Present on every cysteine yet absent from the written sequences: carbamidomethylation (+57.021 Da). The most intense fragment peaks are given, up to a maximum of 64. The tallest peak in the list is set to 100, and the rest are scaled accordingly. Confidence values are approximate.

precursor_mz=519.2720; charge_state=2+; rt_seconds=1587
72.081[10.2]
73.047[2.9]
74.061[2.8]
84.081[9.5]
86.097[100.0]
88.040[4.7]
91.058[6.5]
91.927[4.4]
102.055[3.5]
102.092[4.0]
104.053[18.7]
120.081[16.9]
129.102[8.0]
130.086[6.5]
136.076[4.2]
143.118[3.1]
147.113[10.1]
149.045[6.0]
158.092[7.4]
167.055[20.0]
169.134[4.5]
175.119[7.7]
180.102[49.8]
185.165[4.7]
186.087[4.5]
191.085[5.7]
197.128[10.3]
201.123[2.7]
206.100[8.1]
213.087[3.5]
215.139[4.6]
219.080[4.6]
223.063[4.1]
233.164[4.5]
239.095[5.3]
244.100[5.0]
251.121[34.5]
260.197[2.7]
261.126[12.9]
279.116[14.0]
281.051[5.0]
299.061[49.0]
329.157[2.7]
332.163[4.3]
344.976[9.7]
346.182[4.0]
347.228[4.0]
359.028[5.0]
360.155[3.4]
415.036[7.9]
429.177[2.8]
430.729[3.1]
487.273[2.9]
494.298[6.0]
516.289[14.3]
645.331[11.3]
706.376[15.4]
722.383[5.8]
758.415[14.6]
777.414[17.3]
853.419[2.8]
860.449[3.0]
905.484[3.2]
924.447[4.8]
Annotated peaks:
Imm-K-NH3 84.081
Imm-L/I 86.097
Imm-D 88.040
Imm-M 104.053
Imm-F 120.081
y1-H2O 129.102
y1-NH3 130.086
y1 147.113
b2-CH4SO 197.128
y2 260.197
b2 261.126
b3 332.163
y3 347.228
int PDF 360.155
precursor-CH4SO 2+ 487.273
y4 494.298
y6 706.376
y7 777.414
y8-CH4SO 860.449
y8 924.447
Top hit: IM[+15.9949]APDFSLK (confidence 0.99)
Modifications: oxidation on M2
Theoretical neutral mass: 1036.5263 Da
Precursor mass error: +3.0 ppm
Bonds covered: 7 of 8
Taxon: Acetivibrio thermocellus

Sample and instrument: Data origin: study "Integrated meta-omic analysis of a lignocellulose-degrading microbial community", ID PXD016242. Sample conditions: organism: SEM1b microbial consortium (Ruminiclostridium thermocellum, Coprothermobacter proteolyticus, Methanothermobacter thermautotrophicus and others); material: cells from culture; medium: spruce cellulose medium; time: 13 h. Protein digestion was performed with trypsin. Instrument and fragmentation method: Q Exactive, HCD.